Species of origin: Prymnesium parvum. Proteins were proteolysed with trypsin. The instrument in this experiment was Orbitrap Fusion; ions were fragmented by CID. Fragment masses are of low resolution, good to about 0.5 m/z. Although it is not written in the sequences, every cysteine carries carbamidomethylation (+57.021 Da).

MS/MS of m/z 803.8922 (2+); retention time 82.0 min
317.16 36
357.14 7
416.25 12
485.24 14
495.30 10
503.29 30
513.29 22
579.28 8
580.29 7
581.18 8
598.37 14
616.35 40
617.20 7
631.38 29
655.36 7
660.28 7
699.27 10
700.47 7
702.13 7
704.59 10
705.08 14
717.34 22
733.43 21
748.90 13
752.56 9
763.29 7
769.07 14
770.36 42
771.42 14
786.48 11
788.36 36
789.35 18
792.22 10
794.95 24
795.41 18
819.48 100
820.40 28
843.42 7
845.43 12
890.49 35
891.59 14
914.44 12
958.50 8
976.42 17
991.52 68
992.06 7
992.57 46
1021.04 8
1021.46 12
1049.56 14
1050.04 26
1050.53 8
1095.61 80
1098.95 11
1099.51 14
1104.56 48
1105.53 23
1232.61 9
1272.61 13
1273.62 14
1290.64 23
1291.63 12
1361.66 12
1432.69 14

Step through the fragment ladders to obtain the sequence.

The neutral mass calculated from the precursor m/z 803.8922 and charge 2+ is 1605.770 Da.

Reading the y ions from the C-terminus, with water plus a proton (19.018) as the start:
y? 317.16: +298.14 = a stretch that the mass alone does not identify
y? 416.25: +99.09 = V
y? 631.38: +215.13 = a gap consistent with K/Q + S, or N + T
y? 819.48: +188.10 = a gap consistent with G + M, or S + T
y? 890.49: +71.01 = A
y? 991.52: +101.03 = T
y? 1104.56: +113.04 = L/I
y? 1232.61: +128.05 = K/Q
Remaining mass between the last y ion and MH+: 374.17 = a stretch that the mass alone does not identify

The b ladder begins at 1.007 (a proton) and is read from the N-terminus:
b? 616.35: +615.34 = a stretch that the mass alone does not identify
b? 717.34: +100.99 = T
b? 788.36: +71.02 = A
b? 845.43: +57.07 = G
b? 976.42: +130.99 = M
b? 1290.64: +314.22 = a gap consistent with K/Q + W
b? 1361.66: +71.02 = A
b? 1432.69: +71.03 = A
From: last b ion; to: whole peptide (MH+ - H2O); difference: 156.08 = R

Reading, N- to C-terminus: [374.17](K/Q)LTAGM[215.13]VAAR (unresolved stretches are given as masses). L is written for L/I.

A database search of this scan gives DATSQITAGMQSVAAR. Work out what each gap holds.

DATS weighs 374.144, for the gap of 374.17.
QS weighs 215.091, for the gap of 215.13.
The peptide's calculated mass is 1605.778 Da.

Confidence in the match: 0.99
Matched peaks:
ion	m/z
y8	819.48
y10	991.52
y11	1104.56
b8-18	770.36
b6	616.35
y3	317.16
b8	788.36
y9	890.49
y5 or b5	503.29
y6	631.38
y8 iso1	820.40
prec-18^2	794.95
b13	1290.64
y11 iso1	1105.53
b7	717.34
b8 iso1	789.35
b10	976.42
y9 iso1	891.59
b15	1432.69
b6-18	598.37
b13-17	1273.62
b8-18 iso1	771.42
b5-18	485.24
b13-18	1272.61
b9	845.43
b14	1361.66
y4	416.25
b13 iso1	1291.63
b7-18	699.27
y12	1232.61
b10-18	958.50
y13^2	660.28
b6 iso1	617.20
b4-18	357.14